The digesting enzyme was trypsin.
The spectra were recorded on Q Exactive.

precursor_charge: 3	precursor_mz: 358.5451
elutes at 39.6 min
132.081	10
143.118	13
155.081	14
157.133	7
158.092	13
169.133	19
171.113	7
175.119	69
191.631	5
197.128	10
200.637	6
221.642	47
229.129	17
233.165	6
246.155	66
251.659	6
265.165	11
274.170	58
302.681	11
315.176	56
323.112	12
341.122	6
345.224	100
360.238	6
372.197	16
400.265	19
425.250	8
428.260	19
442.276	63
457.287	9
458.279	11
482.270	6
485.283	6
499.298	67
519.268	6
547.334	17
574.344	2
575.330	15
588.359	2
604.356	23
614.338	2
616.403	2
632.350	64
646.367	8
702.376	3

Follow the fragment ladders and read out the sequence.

The neutral mass is 1072.613 Da for the 3+ precursor at m/z 358.5451.

y ladder from the C-terminus, baseline water + proton = 19.018:
y1 175.119: +156.101 = R
y2 246.155: +71.036 = A
y3 345.224: +99.069 = V
y4 442.276: +97.052 = P
y5 499.298: +57.022 = G
y6 646.367: +147.069 = F
Delta mass, final y ion to intact peptide (MH+): 427.25 = a gap (residues unknown)

From a start of one proton (1.007), the b ions read from the N-terminal end:
b? 315.176: +314.169 = possibly K + W
b? 428.260: +113.084 = L/I
b? 575.330: +147.070 = F
b? 632.350: +57.020 = G

These singly charged ions give only part of the sequence: [314.169]LFGPVAR. I and L are not distinguished.

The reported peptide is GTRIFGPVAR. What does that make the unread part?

GTR accounts for the 314.169 gap (calc. 314.170).
The peptide's calculated mass is 1072.614 Da.

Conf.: 99%
Peak annotations:
ion	m/z
VA-CO internal	143.118
GP internal	155.081
b3²⁺	158.092
PV-CO internal	169.133
VA internal	171.113
y1	175.119
PV internal	197.128
y4²⁺	221.642
y2-NH3	229.129
y2	246.155
b3	315.176
y3	345.224
a4	400.265
y4-NH3	425.250
b4	428.260
y4	442.276
y8²⁺	458.279
y5-NH3	482.270
y5	499.298
a5	547.334
b5	575.330
a6	604.356
b6-H2O	614.338
b6	632.350
y6	646.367